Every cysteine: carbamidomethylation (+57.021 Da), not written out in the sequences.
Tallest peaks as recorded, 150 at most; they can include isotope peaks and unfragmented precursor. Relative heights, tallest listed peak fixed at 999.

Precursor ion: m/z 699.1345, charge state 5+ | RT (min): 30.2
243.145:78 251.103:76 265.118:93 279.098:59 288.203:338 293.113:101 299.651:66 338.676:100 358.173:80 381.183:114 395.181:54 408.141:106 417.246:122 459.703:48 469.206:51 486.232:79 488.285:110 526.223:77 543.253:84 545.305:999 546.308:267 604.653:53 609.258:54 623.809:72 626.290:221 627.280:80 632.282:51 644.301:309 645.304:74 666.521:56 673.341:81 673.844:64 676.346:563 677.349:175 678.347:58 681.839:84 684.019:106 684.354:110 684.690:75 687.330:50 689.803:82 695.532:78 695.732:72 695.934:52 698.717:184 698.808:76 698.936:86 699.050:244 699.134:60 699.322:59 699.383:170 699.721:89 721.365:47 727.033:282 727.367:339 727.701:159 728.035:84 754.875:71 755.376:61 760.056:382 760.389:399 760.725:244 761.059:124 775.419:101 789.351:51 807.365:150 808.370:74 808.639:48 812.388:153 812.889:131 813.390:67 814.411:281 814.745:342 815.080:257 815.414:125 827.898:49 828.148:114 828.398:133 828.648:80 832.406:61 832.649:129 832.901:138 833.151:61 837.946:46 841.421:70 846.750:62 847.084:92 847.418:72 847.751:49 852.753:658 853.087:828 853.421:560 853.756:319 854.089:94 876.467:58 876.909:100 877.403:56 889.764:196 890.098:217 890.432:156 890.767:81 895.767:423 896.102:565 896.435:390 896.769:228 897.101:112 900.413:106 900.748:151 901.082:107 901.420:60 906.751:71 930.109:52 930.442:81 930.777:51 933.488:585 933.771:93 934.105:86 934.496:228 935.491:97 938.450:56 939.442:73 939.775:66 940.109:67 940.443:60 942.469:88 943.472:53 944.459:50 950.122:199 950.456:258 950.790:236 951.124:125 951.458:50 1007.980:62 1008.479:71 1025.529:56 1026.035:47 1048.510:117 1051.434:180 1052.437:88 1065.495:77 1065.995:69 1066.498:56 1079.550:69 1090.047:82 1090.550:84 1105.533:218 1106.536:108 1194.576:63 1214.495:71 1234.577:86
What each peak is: 288.203 [y2 +IR]; 417.246 [y3 +E]; 488.285 [y4 +A]; 545.305 [y5 +G]; 676.346 [y6 +M]; 338.676 [y6^2]; 775.419 [y7 +V]; 876.467 [y8 +T]; 933.488 [y9 +G]; 1048.510 [y10 +N[Deamidated]]; 1105.533 [y11 +G]; 1234.577 [y12 +E]; 681.839 [y13^2 +K]; 1025.529 [y19^2]; 684.019 [y19^3]; 1090.047 [y20^2 +E]; 727.033 [y20^3]; 760.056 [y21^3 +V]; 814.411 [y22^3 +Y]; 852.753 [y23^3 +D]; 895.767 [y24^3 +E]; 950.122 [y25^3 +Y]; 243.145 [b2 +NK]; 358.173 [b3 +D]; 486.232 [b4 +Q]; 543.253 [b5 +G]; 644.301 [b6 +T]; 807.365 [b7 +Y]; 1051.434 [b9 +ED]; 526.223 [b9^2]; 1214.495 [b10 +Y]; 1007.980 [b17^2]; 1065.495 [b18^2 +D]; 939.442 [b25^3]; 469.206 [b4-NH3]; 626.290 [b6-H2O]; 627.280 [b6-NH3]; 789.351 [b7-H2O]; 395.181 [b7-H2O^2]; 459.703 [b8-H2O^2]; 695.532 [precursor-H2O^5]; 695.732 [precursor-NH3^5]; 699.134 [precursor^5]; 251.103 [internal DY-CO]; 265.118 [internal TY]; 279.098 [internal DY]; 293.113 [internal YE]; 408.141 [internal YED]; 546.308 [y5 iso1]; 645.304 [b6 iso1]; 677.349 [y6 iso1]; 678.347 [y6 iso2]; 684.354 [y19^3 iso1]; 684.690 [y19^3 iso2]; 695.934 [precursor-NH3^5 iso1]; 727.367 [y20^3 iso1]; 727.701 [y20^3 iso2]; 728.035 [y20^3 iso3]; 760.389 [y21^3 iso1]; 760.725 [y21^3 iso2]; 761.059 [y21^3 iso3]; 808.370 [b7 iso1]; 814.745 [y22^3 iso1]; 815.080 [y22^3 iso2]; 815.414 [y22^3 iso3]; 853.087 [y23^3 iso1]; 853.421 [y23^3 iso2]; 853.756 [y23^3 iso3]; 896.102 [y24^3 iso1]; 896.435 [y24^3 iso2]; 896.769 [y24^3 iso3]; 934.496 [y9 iso1]; 939.775 [b25^3 iso1]; 940.109 [b25^3 iso2]; 940.443 [b25^3 iso3]; 950.456 [y25^3 iso1]; 950.790 [y25^3 iso2]; 951.124 [y25^3 iso3]; 1008.479 [b17^2 iso1]; 1026.035 [y19^2 iso1]; 1052.437 [b9 iso1]; 1065.995 [b18^2 iso1]; 1066.498 [b18^2 iso2]; 1090.550 [y20^2 iso1]; 1106.536 [y11 iso1]
Matches:
  NKDQGTYEDYVEGLRVFDKEGN[Deamidated]GTVMGAEIR	very high
Mods: deamidation on N22 | Elemental formula: C149H231N41O54S | Matched intensity: 73% | Bond coverage: 24 of 30 | Order not fixed by the main ion series: N1-K2, G13-F17, I30-R31

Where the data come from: The sample derives from Homo sapiens. Sample conditions: strain: HEK293T; material: cells; treatment: control immunoprecipitation. Digestion was done with trypsin. The peptide ions were fragmented by HCD.